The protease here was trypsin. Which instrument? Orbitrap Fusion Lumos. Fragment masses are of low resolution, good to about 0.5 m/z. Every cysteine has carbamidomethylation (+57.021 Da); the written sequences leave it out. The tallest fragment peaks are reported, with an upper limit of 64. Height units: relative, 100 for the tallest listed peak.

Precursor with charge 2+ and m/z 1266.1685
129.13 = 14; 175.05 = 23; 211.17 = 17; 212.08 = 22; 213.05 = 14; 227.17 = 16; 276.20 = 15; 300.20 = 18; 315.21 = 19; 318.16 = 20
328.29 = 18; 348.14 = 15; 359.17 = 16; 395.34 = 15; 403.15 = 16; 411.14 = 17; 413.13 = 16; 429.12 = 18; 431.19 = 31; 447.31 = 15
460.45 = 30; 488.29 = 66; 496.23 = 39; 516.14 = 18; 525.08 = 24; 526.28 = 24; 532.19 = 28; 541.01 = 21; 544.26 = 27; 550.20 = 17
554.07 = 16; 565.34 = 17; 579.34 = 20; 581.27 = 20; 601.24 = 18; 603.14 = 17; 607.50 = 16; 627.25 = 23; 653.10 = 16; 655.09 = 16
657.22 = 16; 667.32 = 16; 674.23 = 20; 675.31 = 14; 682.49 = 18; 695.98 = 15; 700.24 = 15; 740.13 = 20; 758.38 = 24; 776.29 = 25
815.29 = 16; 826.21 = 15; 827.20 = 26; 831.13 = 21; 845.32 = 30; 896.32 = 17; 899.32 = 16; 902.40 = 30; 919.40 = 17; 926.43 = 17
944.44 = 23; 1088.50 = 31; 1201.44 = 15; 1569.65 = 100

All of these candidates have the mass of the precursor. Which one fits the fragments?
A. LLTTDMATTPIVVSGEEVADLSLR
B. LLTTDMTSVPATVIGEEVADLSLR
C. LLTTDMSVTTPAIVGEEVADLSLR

LLTTDMTSVPATVIGEEVADLSLR (B). Count of matched b and y ions: 11 for A, 14 for B and 12 for C.

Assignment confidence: 0.99
Matched peaks: {"175.05": "y1", "488.29": "y4", "603.14": "y5", "674.23": "y6", "902.40": "y8", "1088.50": "y10", "1201.44": "y11", "1569.65": "y15", "227.17": "b2", "328.29": "b3", "429.12": "b4", "544.26": "b5", "675.31": "b6", "776.29": "b7", "411.14": "b4-H2O", "526.28": "b5-H2O", "657.22": "b6-H2O", "758.38": "b7-H2O", "845.32": "b8-H2O", "944.44": "b9-H2O", "300.20": "a3", "516.14": "a5"}